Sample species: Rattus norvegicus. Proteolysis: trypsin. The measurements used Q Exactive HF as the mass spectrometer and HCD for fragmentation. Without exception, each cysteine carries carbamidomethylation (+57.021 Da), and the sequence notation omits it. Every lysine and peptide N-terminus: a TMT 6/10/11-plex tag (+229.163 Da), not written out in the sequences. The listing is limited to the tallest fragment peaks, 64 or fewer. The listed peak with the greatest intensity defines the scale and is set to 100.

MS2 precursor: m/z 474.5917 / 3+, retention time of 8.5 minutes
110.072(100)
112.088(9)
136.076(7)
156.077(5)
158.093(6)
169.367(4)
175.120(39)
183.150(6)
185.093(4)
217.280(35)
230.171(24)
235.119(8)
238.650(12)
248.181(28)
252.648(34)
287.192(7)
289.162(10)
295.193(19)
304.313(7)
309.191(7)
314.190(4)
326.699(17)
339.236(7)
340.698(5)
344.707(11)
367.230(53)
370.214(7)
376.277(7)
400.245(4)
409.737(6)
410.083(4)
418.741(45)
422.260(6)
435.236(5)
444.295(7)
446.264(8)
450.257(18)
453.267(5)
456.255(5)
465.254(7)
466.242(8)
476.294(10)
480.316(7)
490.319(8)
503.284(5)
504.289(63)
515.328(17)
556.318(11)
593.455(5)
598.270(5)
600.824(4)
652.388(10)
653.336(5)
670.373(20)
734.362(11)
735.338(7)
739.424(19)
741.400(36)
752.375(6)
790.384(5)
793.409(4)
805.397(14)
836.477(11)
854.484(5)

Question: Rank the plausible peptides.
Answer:
#1 HHIANANLM(ox)R: 90%

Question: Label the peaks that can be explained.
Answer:
immonium H 110.072
b(2) 504.289
b(1) 367.230
y(1) 175.120
y(7)-64 741.400
b(2)^2 252.648
tag ion 230.171
y(7) 805.397
y(5)-64 556.318
y(6) 734.362
b(4)^2 344.707
a(2) 476.294
immonium R-17 112.088
b(3)^2 309.191
a(1) 339.236
y(1)-17 158.093
y(3) 435.236
y(8)-64 854.484

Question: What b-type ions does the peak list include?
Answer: b1, b2, b3 and b4.

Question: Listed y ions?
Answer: y1, y3, y6 and y7.

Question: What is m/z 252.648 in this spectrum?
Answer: The annotation at m/z 252.648 is b(2)^2, which stands for the first 2 residues (HH), charge 2+.

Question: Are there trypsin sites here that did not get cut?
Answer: None present.